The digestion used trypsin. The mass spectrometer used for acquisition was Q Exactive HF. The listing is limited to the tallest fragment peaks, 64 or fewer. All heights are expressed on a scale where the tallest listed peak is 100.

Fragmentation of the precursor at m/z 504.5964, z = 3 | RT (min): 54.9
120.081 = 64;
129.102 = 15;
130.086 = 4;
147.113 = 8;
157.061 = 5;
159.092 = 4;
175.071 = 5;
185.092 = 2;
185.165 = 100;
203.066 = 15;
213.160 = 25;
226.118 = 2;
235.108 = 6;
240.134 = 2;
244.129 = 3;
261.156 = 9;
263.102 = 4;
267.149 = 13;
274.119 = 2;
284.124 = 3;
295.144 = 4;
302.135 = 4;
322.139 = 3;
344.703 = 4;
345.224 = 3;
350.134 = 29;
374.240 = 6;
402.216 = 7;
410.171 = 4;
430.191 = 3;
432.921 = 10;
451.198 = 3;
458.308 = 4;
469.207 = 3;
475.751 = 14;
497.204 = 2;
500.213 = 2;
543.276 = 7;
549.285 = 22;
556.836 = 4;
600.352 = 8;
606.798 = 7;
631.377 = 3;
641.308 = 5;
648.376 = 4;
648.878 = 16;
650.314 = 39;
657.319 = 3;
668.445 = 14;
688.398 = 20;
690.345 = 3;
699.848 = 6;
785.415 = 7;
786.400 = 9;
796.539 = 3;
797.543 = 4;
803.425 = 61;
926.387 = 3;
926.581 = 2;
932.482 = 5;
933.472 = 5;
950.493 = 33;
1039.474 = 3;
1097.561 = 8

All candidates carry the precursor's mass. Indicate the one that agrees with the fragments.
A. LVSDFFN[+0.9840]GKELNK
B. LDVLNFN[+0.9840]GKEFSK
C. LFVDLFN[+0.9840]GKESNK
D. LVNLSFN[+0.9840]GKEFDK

Final answer: A, LVSDFFN[+0.9840]GKELNK. In terms of matched b and y ions, the counts are 16 for A, 2 for B, 3 for C and 4 for D.

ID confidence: 99%
Ion assignments: 185.165 a2 | 120.081 imm. F | 803.425 y7 | 650.314 y11 2+ | 950.493 y8 | 350.134 internal SDF | 213.160 b2 | 549.285 y9 2+ | 688.398 y6 | 203.066 internal SD | 129.102 y1-H2O | 475.751 y8 2+ | 267.149 internal FF-CO | 261.156 y2 | 786.400 y7-NH3 | 147.113 y1 | 1097.561 y9 | 785.415 y7-H2O | 402.216 y7 2+ | 606.798 y10 2+ | 374.240 y3 | 235.108 internal DF-CO | 699.848 y12 2+ | 641.308 y11-H2O 2+ | 933.472 y8-NH3 | 175.071 internal SD-CO | 932.482 y8-H2O | 344.703 y6 2+ | 263.102 internal DF | 130.086 y1-NH3 | 295.144 internal FF | 302.135 internal VSD | 410.171 internal DFF | 430.191 internal N[+0.9840]GKE | 631.377 y5 | 284.124 internal VSD-H2O | 244.129 y2-NH3 | 497.204 internal SDFF